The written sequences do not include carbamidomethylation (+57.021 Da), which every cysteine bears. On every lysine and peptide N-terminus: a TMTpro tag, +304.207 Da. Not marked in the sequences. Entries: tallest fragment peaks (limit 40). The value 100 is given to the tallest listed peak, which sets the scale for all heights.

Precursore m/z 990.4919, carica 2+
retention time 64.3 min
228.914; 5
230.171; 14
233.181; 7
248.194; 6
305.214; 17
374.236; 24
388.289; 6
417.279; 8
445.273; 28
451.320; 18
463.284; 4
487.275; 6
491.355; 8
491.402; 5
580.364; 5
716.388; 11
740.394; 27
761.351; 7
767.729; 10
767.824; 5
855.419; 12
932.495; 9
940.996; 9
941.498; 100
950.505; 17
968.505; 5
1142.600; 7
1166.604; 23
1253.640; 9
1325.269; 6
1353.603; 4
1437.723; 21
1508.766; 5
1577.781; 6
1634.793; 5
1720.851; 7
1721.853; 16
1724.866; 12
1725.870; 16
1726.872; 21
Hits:
1. S(+79.97)APSSPTLDCEK (prob. 0.95)
PTMs: phosphorylation on S1
Molecular formula: C68[13C]14H137N16[15N]4O31PS
Monoisotopic mass: 1978.9568 Da
Share of listed intensity explained: 54%
Bond coverage: 9 of 11
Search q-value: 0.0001
Species: Mus musculus
Residues the ladder does not order: P3-S4, P6-T7
Interpreted peaks:
305.214: cleaved tag
445.273: b(2)-H3PO4
451.320: y(1)
580.364: y(2)
716.388: b(5)-H3PO4
740.394: y(3)
855.419: y(4)
941.498: precursor-H3PO4++
968.505: y(5)
1142.600: b(9)-H3PO4
1166.604: y(7)
1253.640: y(8)
1437.723: y(10)
1508.766: y(11)

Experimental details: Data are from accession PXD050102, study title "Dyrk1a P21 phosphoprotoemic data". The biological material was derived from Mus musculus. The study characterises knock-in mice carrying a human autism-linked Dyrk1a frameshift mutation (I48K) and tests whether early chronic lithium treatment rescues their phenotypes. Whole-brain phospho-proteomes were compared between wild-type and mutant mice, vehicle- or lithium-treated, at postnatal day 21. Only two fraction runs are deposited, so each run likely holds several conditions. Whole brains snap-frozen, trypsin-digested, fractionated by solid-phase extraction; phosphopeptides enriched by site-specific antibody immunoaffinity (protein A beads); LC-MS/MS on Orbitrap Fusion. Digestion of the proteins employed trypsin. Instrument = Orbitrap Fusion; fragmentation = HCD.